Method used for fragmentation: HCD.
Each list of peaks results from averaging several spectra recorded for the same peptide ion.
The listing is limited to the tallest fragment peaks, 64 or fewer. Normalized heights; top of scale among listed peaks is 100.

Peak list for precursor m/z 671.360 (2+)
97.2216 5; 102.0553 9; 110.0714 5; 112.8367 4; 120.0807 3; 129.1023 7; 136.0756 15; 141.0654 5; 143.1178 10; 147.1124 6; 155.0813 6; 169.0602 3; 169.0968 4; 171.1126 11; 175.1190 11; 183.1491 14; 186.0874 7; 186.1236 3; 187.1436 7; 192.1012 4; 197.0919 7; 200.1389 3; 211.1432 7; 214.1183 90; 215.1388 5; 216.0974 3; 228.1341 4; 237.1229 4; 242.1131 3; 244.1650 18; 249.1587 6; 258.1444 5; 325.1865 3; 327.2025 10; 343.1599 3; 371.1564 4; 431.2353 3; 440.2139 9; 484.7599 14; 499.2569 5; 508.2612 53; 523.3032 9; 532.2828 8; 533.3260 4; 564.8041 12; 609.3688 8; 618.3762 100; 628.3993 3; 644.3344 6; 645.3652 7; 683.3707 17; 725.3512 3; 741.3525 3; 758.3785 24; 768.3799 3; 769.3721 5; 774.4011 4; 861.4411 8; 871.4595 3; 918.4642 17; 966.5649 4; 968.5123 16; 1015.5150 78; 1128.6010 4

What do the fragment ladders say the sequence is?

Precursor m/z 671.360, charge 2+, neutral mass 1340.705 Da.

y ions read from the C-terminal end; the starting point is water plus a proton (19.018):
y1 175.1190: +156.1012 = R
y3 431.2353: +256.1163 = perhaps Q + Q
y4 532.2828: +101.0475 = T
y5 645.3652: +113.0824 = L/I
y7 861.4411: +216.0759 = tentatively C + L/I, or D + T, or E + S, order unknown
y8 918.4642: +57.0231 = G
y9 1015.5150: +97.0508 = P
y10 1128.6010: +113.0860 = L/I
Gap from the last y ion to MH+: 213.11 = tentatively G + R, or N + V, order unknown

b ladder, starting at 1.007 for a proton, read from the N-terminus:
b2 214.1183: +213.1110 = tentatively G + R, or N + V, order unknown
b3 327.2025: +113.0842 = L/I

Partial sequence: {213.1110}LPG{216.0759}LT{256.1163}R. Read L as L or I.

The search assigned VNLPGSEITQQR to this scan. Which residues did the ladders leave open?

The gap of 213.1110 is VN, calculated 213.111.
The gap of 216.0759 is SE, calculated 216.075.
The gap of 256.1163 is QQ, calculated 256.117.
Whole peptide: calculated 1340.705 Da, measured 1340.705.

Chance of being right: 99%
Peaks accounted for:
m/z 175.1190: y1
m/z 431.2353: y3
m/z 532.2828: y4
m/z 645.3652: y5
m/z 861.4411: y7
m/z 918.4642: y8
m/z 1015.5150: y9
m/z 508.2612: y9²⁺
m/z 1128.6010: y10
m/z 564.8041: y10²⁺
m/z 214.1183: b2
m/z 327.2025: b3
m/z 499.2569: y9-H2O²⁺
m/z 197.0919: b2-NH3
m/z 186.1236: a2
m/z 155.0813: internal PG
m/z 183.1491: internal LP-CO
m/z 187.1436: internal IT-CO
m/z 200.1389: internal NL-CO
m/z 211.1432: internal LP
m/z 215.1388: internal IT
m/z 228.1341: internal NL
m/z 242.1131: internal PGS
m/z 325.1865: internal NLP
m/z 371.1564: internal PGSE
m/z 102.0553: E immonium